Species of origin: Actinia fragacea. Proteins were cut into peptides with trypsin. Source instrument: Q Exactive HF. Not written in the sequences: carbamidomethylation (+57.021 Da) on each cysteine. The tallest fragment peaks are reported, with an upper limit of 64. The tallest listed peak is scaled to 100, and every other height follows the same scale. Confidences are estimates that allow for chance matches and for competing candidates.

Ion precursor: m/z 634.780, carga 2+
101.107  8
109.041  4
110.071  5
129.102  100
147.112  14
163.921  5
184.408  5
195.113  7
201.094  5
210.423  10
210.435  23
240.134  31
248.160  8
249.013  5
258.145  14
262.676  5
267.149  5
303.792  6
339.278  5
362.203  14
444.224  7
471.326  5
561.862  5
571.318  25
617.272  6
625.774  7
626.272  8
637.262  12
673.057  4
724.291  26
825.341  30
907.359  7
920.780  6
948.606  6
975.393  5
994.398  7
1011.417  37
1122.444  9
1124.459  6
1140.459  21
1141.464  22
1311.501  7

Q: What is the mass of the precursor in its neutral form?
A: 1267.545 Da, obtained as 2 × (m/z − 1.00728).

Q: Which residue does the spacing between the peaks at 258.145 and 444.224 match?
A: The difference is 186.079, which corresponds to tryptophan (W), residue mass 186.079.

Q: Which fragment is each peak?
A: 147.112 is y1 | 248.160 is y2 | 362.203 is y3 | 637.262 is y5 | 724.291 is y6 | 825.341 is y7 | 1011.417 is y8 | 1140.459 is y9 | 258.145 is b2 | 444.224 is b3 | 907.359 is b7 | 1122.444 is b9 | 129.102 is y1-H2O | 994.398 is y8-NH3 | 240.134 is b2-H2O | 101.107 is a1 | 625.774 is p-H2O^2 | 626.272 is p-NH3^2 | 1141.464 is y9 iso1

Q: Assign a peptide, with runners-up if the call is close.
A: KEWTSCDNTK [99%]

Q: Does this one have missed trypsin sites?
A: 1, after K1.

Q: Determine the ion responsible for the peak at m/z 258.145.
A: The identity of the m/z 258.145 peak is b2: the first 2 residues (KE), charge 1+.

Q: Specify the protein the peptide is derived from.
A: Hornerin-like (LOC116306447, A0A6P8J2T0, Actinia tenebrosa), residues 141 to 150.